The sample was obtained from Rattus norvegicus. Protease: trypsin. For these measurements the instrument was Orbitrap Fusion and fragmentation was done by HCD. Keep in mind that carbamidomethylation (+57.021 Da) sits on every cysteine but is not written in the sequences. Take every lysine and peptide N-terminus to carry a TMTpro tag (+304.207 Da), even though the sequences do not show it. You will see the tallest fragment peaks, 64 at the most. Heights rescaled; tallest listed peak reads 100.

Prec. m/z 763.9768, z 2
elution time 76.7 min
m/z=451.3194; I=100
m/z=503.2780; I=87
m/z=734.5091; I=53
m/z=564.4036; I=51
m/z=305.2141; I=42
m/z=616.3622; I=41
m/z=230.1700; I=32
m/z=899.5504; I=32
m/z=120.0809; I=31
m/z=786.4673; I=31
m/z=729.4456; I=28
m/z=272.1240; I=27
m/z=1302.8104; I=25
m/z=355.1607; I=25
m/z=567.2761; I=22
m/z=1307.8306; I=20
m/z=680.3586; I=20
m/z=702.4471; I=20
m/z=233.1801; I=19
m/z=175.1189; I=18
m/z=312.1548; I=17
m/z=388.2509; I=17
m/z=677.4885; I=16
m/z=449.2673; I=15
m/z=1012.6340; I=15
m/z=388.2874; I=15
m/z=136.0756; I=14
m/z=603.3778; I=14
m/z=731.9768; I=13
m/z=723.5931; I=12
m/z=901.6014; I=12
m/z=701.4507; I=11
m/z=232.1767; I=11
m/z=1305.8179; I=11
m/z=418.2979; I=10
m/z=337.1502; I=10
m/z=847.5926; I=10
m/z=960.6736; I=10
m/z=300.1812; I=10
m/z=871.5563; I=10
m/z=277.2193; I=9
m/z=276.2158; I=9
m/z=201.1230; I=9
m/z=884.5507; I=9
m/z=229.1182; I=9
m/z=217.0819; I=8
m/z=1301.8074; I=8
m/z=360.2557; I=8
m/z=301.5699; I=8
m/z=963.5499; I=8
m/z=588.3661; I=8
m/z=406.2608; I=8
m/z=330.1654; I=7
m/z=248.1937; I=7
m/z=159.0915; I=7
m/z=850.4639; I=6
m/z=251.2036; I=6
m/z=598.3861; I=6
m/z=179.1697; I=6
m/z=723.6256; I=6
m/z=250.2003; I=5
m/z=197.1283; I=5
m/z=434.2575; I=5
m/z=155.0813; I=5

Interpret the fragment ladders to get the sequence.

The precursor has m/z 763.9768 and charge 2+, which gives a neutral mass of 1525.939 Da.

y ladder, read from the C-terminal end, beginning with water plus a proton (19.018):
y1 451.3194: +432.3016 = K(+304.21)
y2 564.4036: +113.0842 = L/I
y3 677.4885: +113.0849 = L/I
y4 734.5091: +57.0206 = G
y5 847.5926: +113.0835 = L/I
y6 960.6736: +113.0810 = L/I
Step from the final y ion to the whole peptide (MH+): 566.27 = possibly D + M(+15.99), or M + M, after taking off the terminal +304.21 (order not shown)

b series, N-terminal end first, starting from the mass of a proton (1.007):
b2 567.2761: +566.2688 = possibly D + M(+15.99), or M + M, after taking off the terminal +304.21 (order not shown)
b3 680.3586: +113.0825 = L/I
b5 850.4639: +170.1053 = possibly A + V, or G + L/I (order not shown)
b6 963.5499: +113.0860 = L/I
Gap between the last b ion and the whole peptide (MH+, less water): 545.39 = possibly K(+304.21) + L/I (order not shown)

The steps fix [gap 566.2688]LLGLLK, where a mass stands for residues that they leave open. Any L could be I.

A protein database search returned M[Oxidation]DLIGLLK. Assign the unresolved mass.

566.2688: [TMTpro]-M[Oxidation]D, 566.269 by calculation
The whole peptide comes to 1525.940 Da, against 1525.939 measured.

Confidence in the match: high
Fragment ions: {"305.2141": "cleaved tag", "451.3194": "y1", "503.2780": "b2-CH4SO", "564.4036": "y2", "567.2761": "b2", "616.3622": "b3-CH4SO", "677.4885": "y3", "680.3586": "b3", "729.4456": "b4-CH4SO", "731.9768": "precursor-CH4SO++", "734.5091": "y4", "786.4673": "b5-CH4SO", "847.5926": "y5", "850.4639": "b5", "899.5504": "b6-CH4SO", "960.6736": "y6", "963.5499": "b6", "1012.6340": "b7-CH4SO"}